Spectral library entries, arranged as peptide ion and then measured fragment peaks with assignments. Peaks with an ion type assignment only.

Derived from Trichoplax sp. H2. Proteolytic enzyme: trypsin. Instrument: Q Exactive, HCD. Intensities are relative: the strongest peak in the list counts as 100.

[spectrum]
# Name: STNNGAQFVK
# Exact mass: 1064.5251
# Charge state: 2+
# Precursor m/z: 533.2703
74.061 : 23% = imm. T
84.081 : 47% = imm. K-NH3
87.056 : 94% = imm. N
101.071 : 38% = imm. Q
120.081 : 14% = imm. F
129.066 : 27% = GA internal
129.102 : 57% = y1-H2O
130.086 : 50% = y1-NH3
147.113 : 100% = y1
161.092 : 79% = a2
171.076 : 31% = b2-H2O
189.087 : 68% = b2
229.093 : 21% = NN internal
246.180 : 31% = y2
393.250 : 38% = y3
521.308 : 19% = y4
592.343 : 19% = y5
649.366 : 52% = y6
746.378 : 17% = y7-NH3
763.406 : 35% = y7
860.429 : 24% = y8-NH3
877.449 : 36% = y8
Match probability: 0.99